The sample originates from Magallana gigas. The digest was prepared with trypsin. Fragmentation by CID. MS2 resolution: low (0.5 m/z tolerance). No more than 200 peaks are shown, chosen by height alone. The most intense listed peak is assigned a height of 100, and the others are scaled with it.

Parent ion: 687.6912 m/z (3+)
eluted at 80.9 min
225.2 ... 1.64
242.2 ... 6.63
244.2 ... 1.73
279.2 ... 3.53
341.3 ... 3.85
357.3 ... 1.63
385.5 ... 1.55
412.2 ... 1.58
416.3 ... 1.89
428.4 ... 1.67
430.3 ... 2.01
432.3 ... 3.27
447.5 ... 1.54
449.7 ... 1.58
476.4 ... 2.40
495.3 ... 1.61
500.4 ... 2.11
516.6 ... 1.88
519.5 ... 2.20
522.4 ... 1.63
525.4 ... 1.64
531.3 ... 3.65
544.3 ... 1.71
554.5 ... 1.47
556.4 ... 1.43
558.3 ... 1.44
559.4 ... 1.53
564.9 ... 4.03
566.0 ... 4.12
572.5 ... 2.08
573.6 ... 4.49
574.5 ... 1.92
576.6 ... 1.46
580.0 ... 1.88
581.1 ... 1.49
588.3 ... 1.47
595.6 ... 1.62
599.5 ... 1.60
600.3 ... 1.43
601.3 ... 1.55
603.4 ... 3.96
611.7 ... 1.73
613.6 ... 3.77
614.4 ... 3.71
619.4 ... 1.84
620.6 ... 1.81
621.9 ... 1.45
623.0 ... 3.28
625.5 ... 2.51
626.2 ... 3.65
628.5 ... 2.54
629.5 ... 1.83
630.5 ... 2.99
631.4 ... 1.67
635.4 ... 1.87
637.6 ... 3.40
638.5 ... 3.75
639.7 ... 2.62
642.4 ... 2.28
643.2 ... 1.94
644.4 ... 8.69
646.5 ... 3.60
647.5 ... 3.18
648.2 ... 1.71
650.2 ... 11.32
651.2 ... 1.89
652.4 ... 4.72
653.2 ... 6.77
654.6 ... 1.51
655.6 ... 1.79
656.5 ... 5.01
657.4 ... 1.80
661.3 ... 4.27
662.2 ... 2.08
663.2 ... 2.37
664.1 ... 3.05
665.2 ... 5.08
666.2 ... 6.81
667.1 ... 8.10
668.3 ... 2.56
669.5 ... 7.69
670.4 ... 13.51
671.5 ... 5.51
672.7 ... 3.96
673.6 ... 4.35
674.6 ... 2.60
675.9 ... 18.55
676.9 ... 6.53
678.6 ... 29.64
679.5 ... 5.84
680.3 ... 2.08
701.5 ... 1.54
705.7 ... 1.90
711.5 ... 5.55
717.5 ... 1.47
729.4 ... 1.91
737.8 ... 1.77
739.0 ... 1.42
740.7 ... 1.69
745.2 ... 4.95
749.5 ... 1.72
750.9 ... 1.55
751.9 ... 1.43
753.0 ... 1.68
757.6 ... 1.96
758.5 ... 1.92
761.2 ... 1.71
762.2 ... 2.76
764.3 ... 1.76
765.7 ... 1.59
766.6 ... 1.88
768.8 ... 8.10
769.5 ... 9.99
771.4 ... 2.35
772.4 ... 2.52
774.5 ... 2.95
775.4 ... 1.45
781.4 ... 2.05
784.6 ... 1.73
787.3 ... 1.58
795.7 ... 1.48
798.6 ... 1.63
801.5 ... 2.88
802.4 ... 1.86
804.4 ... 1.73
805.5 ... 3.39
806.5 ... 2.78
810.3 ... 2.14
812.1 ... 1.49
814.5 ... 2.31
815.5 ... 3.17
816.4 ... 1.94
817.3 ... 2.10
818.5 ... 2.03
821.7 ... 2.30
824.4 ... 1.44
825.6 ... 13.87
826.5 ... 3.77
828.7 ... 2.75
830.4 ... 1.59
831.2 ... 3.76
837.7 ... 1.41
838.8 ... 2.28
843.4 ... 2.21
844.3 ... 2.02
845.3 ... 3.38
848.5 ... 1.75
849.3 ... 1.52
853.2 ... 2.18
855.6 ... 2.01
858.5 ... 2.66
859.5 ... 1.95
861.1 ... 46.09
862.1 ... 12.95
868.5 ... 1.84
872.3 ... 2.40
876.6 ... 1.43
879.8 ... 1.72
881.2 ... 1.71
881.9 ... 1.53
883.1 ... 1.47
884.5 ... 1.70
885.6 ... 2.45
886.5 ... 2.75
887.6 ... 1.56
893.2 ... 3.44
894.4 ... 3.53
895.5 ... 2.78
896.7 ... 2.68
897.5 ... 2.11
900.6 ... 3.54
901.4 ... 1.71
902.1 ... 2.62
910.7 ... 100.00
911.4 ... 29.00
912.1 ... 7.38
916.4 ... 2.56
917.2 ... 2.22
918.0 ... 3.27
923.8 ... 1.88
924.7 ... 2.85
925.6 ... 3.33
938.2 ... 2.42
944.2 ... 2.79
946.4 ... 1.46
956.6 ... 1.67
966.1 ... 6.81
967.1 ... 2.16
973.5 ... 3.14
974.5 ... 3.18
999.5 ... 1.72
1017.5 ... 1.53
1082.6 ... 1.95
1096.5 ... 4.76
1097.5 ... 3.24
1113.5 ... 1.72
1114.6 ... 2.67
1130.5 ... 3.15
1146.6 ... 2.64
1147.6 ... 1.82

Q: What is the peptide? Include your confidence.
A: LQVALDESYRDPTNLQAK [very strong, 98%]

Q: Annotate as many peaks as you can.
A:
* 771.4 = y7
* 886.5 = y8 +D
* 768.8 = y13(2+)
* 825.6 = y14(2+) +L
* 861.1 = y15(2+) +A
* 910.7 = y16(2+) +V
* 650.2 = y17(3+) +Q
* 242.2 = b2 +LQ
* 341.3 = b3 +V
* 769.5 = b7
* 644.4 = y17-H2O(3+) or y17-NH3(3+)
* 887.6 = y8 13C

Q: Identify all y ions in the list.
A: y7, y8, y13, y14, y15, y16 and y17.

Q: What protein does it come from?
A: Spectrin beta chain, brain 4 (A0A8W8I7X5), residues 2792 to 2809; number of other genes with the same peptide: 1.